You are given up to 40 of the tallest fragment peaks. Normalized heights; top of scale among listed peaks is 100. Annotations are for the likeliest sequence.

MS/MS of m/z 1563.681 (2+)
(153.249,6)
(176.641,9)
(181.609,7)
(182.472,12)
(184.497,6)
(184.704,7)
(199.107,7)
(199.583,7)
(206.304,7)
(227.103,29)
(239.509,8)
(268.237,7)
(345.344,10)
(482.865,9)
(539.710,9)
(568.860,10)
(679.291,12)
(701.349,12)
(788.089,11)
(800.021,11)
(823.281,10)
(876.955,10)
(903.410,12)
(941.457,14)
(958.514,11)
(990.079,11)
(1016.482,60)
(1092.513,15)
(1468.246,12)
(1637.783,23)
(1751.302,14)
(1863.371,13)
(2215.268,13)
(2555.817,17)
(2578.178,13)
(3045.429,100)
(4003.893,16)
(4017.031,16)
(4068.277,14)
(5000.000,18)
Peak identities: b2 +EP (227.10), b9 (903.41), y24-64 (2578.18), a2 (199.11)
First choice: EPGGGSFRDDDDINDVASM(ox)AGVNLSEESAR, 60% or something unlisted, 40%

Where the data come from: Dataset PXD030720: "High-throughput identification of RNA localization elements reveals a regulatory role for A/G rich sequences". Sample species: Mus musculus. The sample: material: RNA pull-down eluate from differentiated neuronal cell lysate; extract: desthiobiotinylated RNA affinity purification. The protein sample was treated with trypsin for digestion. The data come from Q Exactive HF. Peaks come from MaxQuant's processed lists, in which most multiply charged fragments are given as 1+.